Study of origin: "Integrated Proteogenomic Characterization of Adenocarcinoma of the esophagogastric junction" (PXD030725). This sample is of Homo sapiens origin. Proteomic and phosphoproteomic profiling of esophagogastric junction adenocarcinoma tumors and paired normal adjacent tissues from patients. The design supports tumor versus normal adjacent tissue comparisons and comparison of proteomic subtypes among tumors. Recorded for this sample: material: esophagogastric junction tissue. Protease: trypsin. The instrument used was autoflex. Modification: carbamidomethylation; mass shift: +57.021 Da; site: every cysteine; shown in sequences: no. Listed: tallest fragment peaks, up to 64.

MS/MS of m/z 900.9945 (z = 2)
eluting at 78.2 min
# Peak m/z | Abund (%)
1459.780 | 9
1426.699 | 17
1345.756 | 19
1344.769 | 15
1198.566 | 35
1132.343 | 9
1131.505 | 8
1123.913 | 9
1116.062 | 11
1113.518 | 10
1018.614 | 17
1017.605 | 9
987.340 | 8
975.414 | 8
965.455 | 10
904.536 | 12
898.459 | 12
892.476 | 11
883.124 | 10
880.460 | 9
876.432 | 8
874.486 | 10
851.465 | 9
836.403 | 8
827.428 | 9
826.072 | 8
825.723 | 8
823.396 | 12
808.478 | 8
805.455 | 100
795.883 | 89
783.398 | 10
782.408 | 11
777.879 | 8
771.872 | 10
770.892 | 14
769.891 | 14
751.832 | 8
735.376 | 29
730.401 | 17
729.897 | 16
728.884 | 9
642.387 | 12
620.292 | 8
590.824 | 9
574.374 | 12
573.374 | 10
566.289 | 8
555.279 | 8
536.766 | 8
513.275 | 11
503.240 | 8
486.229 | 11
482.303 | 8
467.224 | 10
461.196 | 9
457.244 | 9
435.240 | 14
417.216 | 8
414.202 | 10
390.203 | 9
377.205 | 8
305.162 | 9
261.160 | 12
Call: AASINPTELVPYGLSLR, favoured, 80%
Precursor neutral mass: 1799.974 Da
Ions assigned: 805.46 is y7, 730.40 is y13^2+ isotope, 729.90 is y13^2+, 1344.77 is y12, 904.54 is y8, 892.48 is p-17^2+, 457.24 is b5, 1017.61 is y9